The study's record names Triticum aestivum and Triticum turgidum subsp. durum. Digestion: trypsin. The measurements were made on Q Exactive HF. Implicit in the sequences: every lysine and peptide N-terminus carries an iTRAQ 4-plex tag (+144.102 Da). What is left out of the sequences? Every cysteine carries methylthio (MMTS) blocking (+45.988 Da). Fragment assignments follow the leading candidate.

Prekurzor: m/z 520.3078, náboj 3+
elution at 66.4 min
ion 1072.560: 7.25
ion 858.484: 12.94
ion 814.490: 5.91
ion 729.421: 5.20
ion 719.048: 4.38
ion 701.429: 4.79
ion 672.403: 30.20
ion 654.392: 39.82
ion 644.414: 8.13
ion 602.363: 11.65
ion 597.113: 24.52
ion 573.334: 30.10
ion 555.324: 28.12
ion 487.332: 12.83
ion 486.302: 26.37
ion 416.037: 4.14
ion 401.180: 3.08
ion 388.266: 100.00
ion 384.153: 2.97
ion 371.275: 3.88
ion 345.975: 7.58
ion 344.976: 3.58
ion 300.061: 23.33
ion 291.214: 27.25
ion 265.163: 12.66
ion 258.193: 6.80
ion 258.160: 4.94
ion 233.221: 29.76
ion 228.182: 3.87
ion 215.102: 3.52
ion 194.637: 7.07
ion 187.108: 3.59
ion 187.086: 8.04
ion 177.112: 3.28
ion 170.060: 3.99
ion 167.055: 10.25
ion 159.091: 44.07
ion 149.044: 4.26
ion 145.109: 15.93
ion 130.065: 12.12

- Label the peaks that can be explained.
  cleaved tag = 145.109, Imm-W = 159.091, SV internal = 187.108, y2²⁺ = 194.637, VD internal = 215.102, b1 = 258.193, y1 = 291.214, b2 = 371.275, y2 = 388.266, WVD internal = 401.180, b3 = 486.302, y3 = 487.332, b4-H2O = 555.324, b4 = 573.334, y4 = 602.363, b5-H2O = 654.392, b5 = 672.403, y5 = 701.429, b6 = 858.484

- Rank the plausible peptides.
  * LLDSVWVDVPK	99%

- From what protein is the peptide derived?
  EF-hand domain-containing protein (TRITD_2Bv1G208060, A0A9R1RR16, Triticum turgidum), residues 256 to 266 (other genes whose proteins hold it: 3).

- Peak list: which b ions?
  b1, b2, b3, b4, b5 and b6.